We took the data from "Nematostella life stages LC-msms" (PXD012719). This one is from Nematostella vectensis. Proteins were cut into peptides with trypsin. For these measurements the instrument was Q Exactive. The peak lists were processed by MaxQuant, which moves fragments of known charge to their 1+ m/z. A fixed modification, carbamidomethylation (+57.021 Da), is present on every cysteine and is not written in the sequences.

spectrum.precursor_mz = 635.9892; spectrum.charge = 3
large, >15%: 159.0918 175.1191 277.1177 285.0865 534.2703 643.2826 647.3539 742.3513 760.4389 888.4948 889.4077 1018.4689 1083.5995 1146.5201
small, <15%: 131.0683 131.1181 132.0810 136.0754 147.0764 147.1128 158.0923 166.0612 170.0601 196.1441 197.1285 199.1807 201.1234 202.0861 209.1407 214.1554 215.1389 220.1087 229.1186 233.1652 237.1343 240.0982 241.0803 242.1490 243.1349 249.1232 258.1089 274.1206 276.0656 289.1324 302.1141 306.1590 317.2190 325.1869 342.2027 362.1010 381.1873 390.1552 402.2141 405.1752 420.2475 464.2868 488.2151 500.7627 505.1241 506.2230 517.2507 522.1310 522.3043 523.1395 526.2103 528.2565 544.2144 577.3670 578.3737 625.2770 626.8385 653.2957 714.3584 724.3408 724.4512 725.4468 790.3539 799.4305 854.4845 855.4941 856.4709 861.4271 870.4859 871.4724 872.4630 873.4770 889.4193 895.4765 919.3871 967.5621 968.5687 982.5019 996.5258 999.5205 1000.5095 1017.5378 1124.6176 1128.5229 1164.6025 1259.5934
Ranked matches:
- VHGSFDVFEQIIDLMR	near certain, 99%
Calculated mass: 1904.9455 Da
Mass error: +0.2 ppm
Intensity explained: 68%
Bond coverage: 12 of 15
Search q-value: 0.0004
Protein: Nuclear pore complex protein Nup85 (NEMVEDRAFT_v1g30774, A7RUI7)
Residues: 164-179
Taxon: Nematostella vectensis
Neutral mass: 1904.946 Da
Order taken from the database: V1-H2, G3-S4, D13-L14
Peaks accounted for:
175.1191 → y1
306.1590 → y2
534.2703 → y4
647.3539 → y5
760.4389 → y6
888.4948 → y7
1017.5378 → y8
1164.6025 → y9
237.1343 → b2
381.1873 → b4
528.2565 → b5
643.2826 → b6
742.3513 → b7
889.4193 → b8
1018.4689 → b9
1146.5201 → b10
1259.5934 → b11
158.0923 → y1-NH3
289.1324 → y2-NH3
402.2141 → y3-NH3
870.4859 → y7-H2O
871.4724 → y7-NH3
999.5205 → y8-H2O
1000.5095 → y8-NH3
500.7627 → y8-NH3++
625.2770 → b6-H2O
724.3408 → b7-H2O
209.1407 → a2
714.3584 → a7
861.4271 → a8
201.1234 → ID-CO internal
214.1554 → QI-CO internal
229.1186 → ID internal
240.0982 → EQ-H2O internal
242.1490 → QI internal
249.1232 → FE-CO internal
258.1089 → EQ internal
277.1177 → FE internal
342.2027 → IID internal
405.1752 → FEQ internal